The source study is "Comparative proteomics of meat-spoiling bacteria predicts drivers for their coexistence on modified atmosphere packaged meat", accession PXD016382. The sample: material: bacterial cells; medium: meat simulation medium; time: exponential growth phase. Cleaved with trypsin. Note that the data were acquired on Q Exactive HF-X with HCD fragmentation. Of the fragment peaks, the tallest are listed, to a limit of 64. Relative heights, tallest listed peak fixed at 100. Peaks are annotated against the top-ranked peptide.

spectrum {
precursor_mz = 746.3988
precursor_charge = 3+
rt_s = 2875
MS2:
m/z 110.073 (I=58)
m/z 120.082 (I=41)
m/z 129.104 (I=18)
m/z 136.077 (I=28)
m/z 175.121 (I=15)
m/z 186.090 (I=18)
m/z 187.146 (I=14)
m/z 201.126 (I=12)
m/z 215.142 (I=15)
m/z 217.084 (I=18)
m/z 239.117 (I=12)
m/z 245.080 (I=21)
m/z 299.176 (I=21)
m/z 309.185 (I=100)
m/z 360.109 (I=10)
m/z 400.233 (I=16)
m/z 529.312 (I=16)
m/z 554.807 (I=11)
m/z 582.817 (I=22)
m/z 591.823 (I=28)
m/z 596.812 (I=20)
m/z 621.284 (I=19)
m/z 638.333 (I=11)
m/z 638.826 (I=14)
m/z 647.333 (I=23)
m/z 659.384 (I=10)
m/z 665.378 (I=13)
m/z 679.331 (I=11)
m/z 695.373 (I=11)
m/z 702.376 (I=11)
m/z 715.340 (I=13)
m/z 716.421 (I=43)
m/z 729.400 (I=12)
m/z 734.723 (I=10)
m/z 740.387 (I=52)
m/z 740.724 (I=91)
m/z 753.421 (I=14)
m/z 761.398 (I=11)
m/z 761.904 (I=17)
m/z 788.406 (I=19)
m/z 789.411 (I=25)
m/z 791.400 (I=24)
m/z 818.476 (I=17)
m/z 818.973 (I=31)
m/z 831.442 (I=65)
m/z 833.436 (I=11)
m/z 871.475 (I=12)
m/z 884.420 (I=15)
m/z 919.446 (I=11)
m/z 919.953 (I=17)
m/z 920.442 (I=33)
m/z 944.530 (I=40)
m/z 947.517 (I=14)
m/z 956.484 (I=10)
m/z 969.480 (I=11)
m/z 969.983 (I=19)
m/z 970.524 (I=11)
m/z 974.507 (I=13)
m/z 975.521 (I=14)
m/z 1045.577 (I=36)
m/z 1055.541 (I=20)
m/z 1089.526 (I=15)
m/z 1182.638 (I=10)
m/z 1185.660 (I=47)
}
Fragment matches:
- 175.121: y1 +R
- 716.421: y8
- 831.442: y9 +N[Deamidated]
- 944.530: y10 +L
- 1045.577: y11 +T
- 1182.638: y12 +H
- 591.823: y12++
- 818.476: y16++
- 245.080: b2 +DE
- 360.109: b3 +D
- 715.340: b6 +NKL
- 956.484: b8 +QL
- 1055.541: b9 +V
- 596.812: b10++ +H
- 647.333: b11++ +T
- 761.398: b13++ +LN[Deamidated]
- 582.817: y12-H2O++
- 753.421: y15-NH3++
- 638.333: b11-H2O++
- 638.826: b11-NH3++
- 217.084: a2
- 740.387: precursor-H2O+++
- 740.724: precursor-NH3+++
- 187.146: internal TL-CO
- 215.142: internal TL
- 239.117: internal HT
- 110.073: Imm-H
- 761.904: b13++ iso1
- 818.973: y16++ iso1
Rank 1: DEDNKLQLVHTLN[Deamidated]GSGLAVGR (0.99)
PTMs: deamidation on N13
Theoretical neutral mass: 2236.1448 Da
Bonds covered: 11 of 20
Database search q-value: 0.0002
Order taken from the database: D1-E2, N4-K5, Q7-L8, G14-G20